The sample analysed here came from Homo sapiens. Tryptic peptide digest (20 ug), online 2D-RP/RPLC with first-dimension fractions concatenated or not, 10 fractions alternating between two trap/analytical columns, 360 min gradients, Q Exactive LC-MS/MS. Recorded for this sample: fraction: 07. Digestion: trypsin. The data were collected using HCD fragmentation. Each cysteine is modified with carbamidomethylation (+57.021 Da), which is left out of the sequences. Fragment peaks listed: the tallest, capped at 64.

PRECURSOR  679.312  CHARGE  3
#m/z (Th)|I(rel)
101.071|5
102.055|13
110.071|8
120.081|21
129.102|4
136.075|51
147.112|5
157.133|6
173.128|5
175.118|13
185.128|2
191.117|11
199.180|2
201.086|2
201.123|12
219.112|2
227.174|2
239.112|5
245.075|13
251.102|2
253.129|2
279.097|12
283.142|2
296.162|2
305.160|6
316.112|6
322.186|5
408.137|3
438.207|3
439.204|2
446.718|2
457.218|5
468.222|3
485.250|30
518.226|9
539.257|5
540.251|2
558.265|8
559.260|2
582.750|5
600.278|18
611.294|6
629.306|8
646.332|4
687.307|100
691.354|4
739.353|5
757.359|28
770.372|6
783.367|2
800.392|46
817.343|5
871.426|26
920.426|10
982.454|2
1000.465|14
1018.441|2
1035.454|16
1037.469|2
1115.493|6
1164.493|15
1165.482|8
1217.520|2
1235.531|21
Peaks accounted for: 175.12 -> y1 +R; 322.19 -> y2 +F; 485.25 -> y3 +Y; 600.28 -> y4 +D; 687.31 -> y5 +S; 800.39 -> y6 +I; 871.43 -> y7 +A; 1000.47 -> y8 +E; 1115.49 -> y9 +D; 982.45 -> y16 2+; 219.11 -> b2 +AF; 457.22 -> b4 +TH; 558.27 -> b5 +T; 629.31 -> b6 +A; 757.36 -> b7 +Q; 920.43 -> b8 +Y; 1035.45 -> b9 +D; 518.23 -> b9 2+; 1164.49 -> b10 +E; 582.75 -> b10 2+; 1235.53 -> b11 +A; 305.16 -> y2-NH3; 468.22 -> y3-NH3; 783.37 -> y6-NH3; 439.20 -> b4-H2O; 540.25 -> b5-H2O; 611.29 -> b6-H2O; 739.35 -> b7-H2O; 1217.52 -> b11-H2O; 191.12 -> a2; 157.13 -> int AI-CO; 173.13 -> int IS-CO; 185.13 -> int AI; 201.09 -> int EA; 201.12 -> int IS; 239.11 -> int TH; 245.08 -> int DE; 251.10 -> int YD-CO; 279.10 -> int YD; 316.11 -> int DEA; 408.14 -> int YDE; 438.21 -> int HTAQ; 101.07 -> imm(Q); 102.06 -> imm(E); 110.07 -> imm(H); 120.08 -> imm(F); 136.08 -> imm(Y)
Best match: AFTHTAQYDEAISDYFR with an M+1 precursor, strong
Modified residues: none | Molecular formula: C92H127N23O30 | Intensity explained: 91% | Backbone bonds with an ion: 15 of 16 | Source protein: Bifunctional purine biosynthesis protein ATIC (ATIC, P31939) | Residues: 178-194 | Protein's organism: Homo sapiens | Neutral mass: 2034.914 Da (M+1 peak) | Residues whose order the peaks leave open: T3-H4